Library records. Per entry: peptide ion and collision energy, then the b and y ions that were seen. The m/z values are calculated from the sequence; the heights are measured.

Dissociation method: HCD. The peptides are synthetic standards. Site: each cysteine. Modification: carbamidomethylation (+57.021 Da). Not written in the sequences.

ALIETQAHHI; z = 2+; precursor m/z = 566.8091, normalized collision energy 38
132.102 | 22% "y1",
185.128 | 100% "b2",
269.161 | 98% "y2",
298.213 | 16% "b3",
353.685 | 6% "y6++",
406.220 | 49% "y3",
418.206 | 4% "y7++",
474.749 | 4% "y8++",
477.257 | 27% "y4",
605.315 | 12% "y5",
706.363 | 67% "y6",
835.406 | 81% "y7",
948.490 | 43% "y8"

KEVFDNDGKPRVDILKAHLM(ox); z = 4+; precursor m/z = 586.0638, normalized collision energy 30
166.053 | 63% "y1",
258.145 | 11% "b2",
279.137 | 32% "y2",
357.213 | 16% "b3",
364.710 | 5% "y6++",
416.196 | 11% "y3",
421.252 | 11% "y7++",
479.618 | 5% "y12+++",
487.233 | 16% "y4",
498.626 | 53% "y13+++",
500.920 | 26% "b13+++",
504.282 | 11% "b4",
574.982 | 32% "y15+++",
613.324 | 16% "y16+++",
615.328 | 26% "y5",
619.309 | 21% "b5",
654.876 | 100% "y11++",
662.347 | 63% "y17+++",
688.373 | 21% "b18+++",
695.370 | 58% "y18+++",
726.067 | 16% "b19+++",
728.412 | 11% "y6",
733.352 | 11% "b6",
738.384 | 58% "y19+++",
747.435 | 37% "y13++",
750.876 | 11% "b13++",
804.948 | 16% "y14++",
807.418 | 11% "b14++",
841.496 | 11% "y7",
848.378 | 21% "b7",
861.970 | 11% "y15++",
863.960 | 5% "b15++",
905.400 | 5% "b8",
919.483 | 26% "y16++",
993.017 | 21% "y17++"

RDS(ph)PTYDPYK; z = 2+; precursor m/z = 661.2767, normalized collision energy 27
147.113 | 15% "y1",
272.135 | 14% "b2",
310.176 | 11% "y2",
407.229 | 100% "y3",
439.134 | 13% "b3",
458.166 | 1% "b7++",
506.692 | 4% "b8++",
522.256 | 7% "y4",
685.319 | 3% "y5",
800.297 | 3% "b6",
883.420 | 36% "y7",
915.324 | 84% "b7",
1012.377 | 2% "b8",
1050.418 | 4% "y8",
1175.441 | 11% "b9"

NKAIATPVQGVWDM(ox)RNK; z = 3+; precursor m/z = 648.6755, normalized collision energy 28
147.113 | 13% "y1",
261.156 | 6% "y2",
282.650 | 5% "y4++",
314.182 | 38% "b3",
348.706 | 4% "b7++",
427.266 | 40% "b4",
433.203 | 7% "y6++",
490.780 | 4% "b10++",
498.303 | 17% "b5",
511.248 | 5% "y8++",
564.292 | 6% "y4",
575.277 | 11% "y9++",
599.351 | 22% "b6",
673.338 | 50% "y11++",
679.319 | 7% "y5",
723.862 | 28% "y12++",
759.380 | 54% "y13++",
764.385 | 4% "b14++",
795.472 | 9% "b8",
815.922 | 100% "y14++",
842.435 | 3% "b15++",
851.441 | 29% "y15++",
865.398 | 21% "y6",
915.488 | 7% "y16++",
964.467 | 4% "y7",
980.552 | 9% "b10",
1021.488 | 17% "y8",
1149.547 | 12% "y9",
1345.668 | 8% "y11"

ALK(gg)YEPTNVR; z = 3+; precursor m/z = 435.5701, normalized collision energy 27
175.119 | 6% "y1",
185.128 | 11% "b2",
214.137 | 1% "b3++",
274.187 | 4% "y2",
293.669 | 39% "y5++",
360.190 | 2% "b5++",
388.230 | 20% "y3",
427.266 | 18% "b3",
489.278 | 28% "y4",
560.791 | 7% "y8++",
586.331 | 100% "y5",
590.330 | 10% "b4",
617.333 | 1% "y9++",
715.373 | 7% "y6",
719.372 | 11% "b5",
878.437 | 4% "y7"